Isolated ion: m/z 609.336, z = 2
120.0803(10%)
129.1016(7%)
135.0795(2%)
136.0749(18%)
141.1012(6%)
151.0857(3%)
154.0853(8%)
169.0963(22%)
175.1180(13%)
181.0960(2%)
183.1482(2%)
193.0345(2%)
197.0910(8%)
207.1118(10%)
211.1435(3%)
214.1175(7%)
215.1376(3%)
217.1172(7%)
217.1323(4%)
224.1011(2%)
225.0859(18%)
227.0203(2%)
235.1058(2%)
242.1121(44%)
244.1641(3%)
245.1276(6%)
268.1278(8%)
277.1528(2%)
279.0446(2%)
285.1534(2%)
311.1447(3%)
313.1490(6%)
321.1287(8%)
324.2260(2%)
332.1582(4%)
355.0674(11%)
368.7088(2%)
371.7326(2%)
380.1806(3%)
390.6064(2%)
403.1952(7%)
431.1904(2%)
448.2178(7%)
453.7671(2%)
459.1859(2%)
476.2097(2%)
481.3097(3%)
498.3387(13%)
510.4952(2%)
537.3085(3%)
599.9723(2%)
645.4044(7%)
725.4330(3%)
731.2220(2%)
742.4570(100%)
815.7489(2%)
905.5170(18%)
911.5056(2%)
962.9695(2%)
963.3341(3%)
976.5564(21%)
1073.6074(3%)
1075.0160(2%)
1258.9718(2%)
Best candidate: [+57.0215]-SPAYPFPLLR, medium
Interpreted peaks: 175.1180 = y1; 498.3387 = y4; 645.4044 = y5; 742.4570 = y6; 371.7326 = y6++; 905.5170 = y7; 976.5564 = y8; 1073.6074 = y9; 537.3085 = y9++; 242.1121 = b2; 313.1490 = b3; 476.2097 = b4; 481.3097 = y4-NH3; 725.4330 = y6-NH3; 224.1011 = b2-H2O; 214.1175 = a2; 285.1534 = a3; 448.2178 = a4; 141.1012 = int(PA-CO); 169.0963 = int(PA); 183.1482 = int(PL-CO); 207.1118 = int(AY-CO); 211.1435 = int(PL); 217.1323 = int(PF-CO); 235.1058 = int(AY); 245.1276 = int(PF); 324.2260 = int(PLL); 332.1582 = int(PAY); 120.0803 = immonium F; 136.0749 = immonium Y

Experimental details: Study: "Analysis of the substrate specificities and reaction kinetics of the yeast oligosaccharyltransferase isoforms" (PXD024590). Derived from Saccharomyces cerevisiae. The sample: strain: BY4742 derivative; material: purified oligosaccharyltransferase complex; genotype: OST3 complex only (ost6 deletion, OST3 overexpression, OST4-1D4 tag); extract: tryptic peptides, EndoH deglycosylated. The digesting enzyme was trypsin. Acquired on Q Exactive with HCD.